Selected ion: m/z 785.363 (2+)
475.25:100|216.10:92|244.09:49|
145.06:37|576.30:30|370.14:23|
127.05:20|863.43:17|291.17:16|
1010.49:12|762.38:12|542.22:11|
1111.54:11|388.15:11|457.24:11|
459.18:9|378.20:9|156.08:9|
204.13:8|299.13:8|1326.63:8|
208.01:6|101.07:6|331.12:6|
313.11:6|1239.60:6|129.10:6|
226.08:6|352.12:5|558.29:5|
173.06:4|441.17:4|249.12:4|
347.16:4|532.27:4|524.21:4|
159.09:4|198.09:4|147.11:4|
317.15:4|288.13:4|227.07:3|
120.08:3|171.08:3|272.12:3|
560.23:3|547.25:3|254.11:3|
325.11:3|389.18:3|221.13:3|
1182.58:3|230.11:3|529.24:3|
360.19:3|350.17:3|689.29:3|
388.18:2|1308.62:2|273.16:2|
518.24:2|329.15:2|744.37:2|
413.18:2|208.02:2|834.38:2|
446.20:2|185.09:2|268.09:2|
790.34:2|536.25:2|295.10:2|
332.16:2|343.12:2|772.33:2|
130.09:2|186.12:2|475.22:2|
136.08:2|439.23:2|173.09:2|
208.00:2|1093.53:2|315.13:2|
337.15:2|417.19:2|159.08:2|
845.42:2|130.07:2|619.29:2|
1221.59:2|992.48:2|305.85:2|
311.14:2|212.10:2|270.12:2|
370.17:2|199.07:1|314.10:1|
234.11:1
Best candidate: (cam)-DASGATFTWTPSSGK
ID confidence: medium, 70%
Lower-ranked matches: D(cam)ASGATFTWTPSSGK (very low, 20%)
Positional isomers that this scan does not fully resolve.
Precursor neutral mass: 1568.711 Da
Fragment assignments (top candidate): y1 = 147.11 | y2 = 204.13 | y3 = 291.17 | y4 = 378.20 | y5 = 475.25 | y6 = 576.30 | y7 = 762.38 | y8 = 863.43 | y9 = 1010.49 | y10 = 1111.54 | y11 = 1182.58 | y12 = 1239.60 | y13 = 1326.63 | b1 = 173.06 | b2 = 244.09 | b3 = 331.12 | b4 = 388.15 | b5 = 459.18 | b6 = 560.23 | y1-H2O = 129.10 | y1-NH3 = 130.09 | y2-H2O = 186.12 | y3-H2O = 273.16 | y4-H2O = 360.19 | y5-H2O = 457.24 | y6-H2O = 558.29 | y7-H2O = 744.37 | y8-H2O = 845.42 | y9-H2O = 992.48 | y10-H2O = 1093.53 | y12-H2O = 1221.59 | y13-H2O = 1308.62 | b2-H2O = 226.08 | b3-H2O = 313.11 | b4-H2O = 370.14 | b5-H2O = 441.17 | b6-H2O = 542.22 | b7-H2O = 689.29 | b8-H2O = 790.34 | a1 = 145.06 | a2 = 216.10 | int AS = 159.08 | int AT = 173.09 | int PS = 185.09 | int GAT-H2O = 212.10 | int TF-CO = 221.13 | int GAT = 230.11 | int TF = 249.12 | int PSS-H2O = 254.11 | int TW-H2O = 270.12 | int PSS = 272.12 | int TW = 288.13 | int SGAT = 317.15 | int PSSG = 329.15 | int TFT-H2O = 332.16 | int TFT = 350.17 | int TWT = 389.18 | int TFTW = 536.25 | Imm-F = 120.08 | Imm-W = 159.09

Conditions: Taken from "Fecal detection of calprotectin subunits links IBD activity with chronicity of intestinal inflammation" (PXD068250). Sample species: Homo sapiens. The protein sample was treated with trypsin for digestion. Instrument: Orbitrap Eclipse (fragmentation by HCD).